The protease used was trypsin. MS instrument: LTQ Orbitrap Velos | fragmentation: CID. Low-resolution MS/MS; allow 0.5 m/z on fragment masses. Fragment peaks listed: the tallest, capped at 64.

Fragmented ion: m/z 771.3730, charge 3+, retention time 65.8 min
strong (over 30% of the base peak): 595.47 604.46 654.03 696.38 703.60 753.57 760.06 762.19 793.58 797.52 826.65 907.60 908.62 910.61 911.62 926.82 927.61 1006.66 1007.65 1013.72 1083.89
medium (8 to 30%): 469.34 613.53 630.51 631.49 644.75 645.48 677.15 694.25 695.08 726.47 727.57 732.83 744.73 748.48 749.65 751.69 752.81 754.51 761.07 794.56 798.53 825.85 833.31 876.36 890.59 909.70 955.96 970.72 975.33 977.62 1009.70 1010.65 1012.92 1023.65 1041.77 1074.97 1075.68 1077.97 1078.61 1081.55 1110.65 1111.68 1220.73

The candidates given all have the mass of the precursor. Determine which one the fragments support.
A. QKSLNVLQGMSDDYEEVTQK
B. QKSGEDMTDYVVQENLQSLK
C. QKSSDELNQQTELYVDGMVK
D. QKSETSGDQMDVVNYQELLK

D, peptide QKSETSGDQMDVVNYQELLK.

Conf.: firm
What each peak is:
630.51,y5
793.58,y6
907.60,y7
1006.66,y8
1220.73,y10
826.65,y14(2+)
604.46,b11(2+)
654.03,b12(2+)
703.60,b13(2+)
970.72,b17(2+)
1083.89,b19(2+)
890.59,y7-17
794.56,y6 13C
908.62,y7 13C
1007.65,y8 13C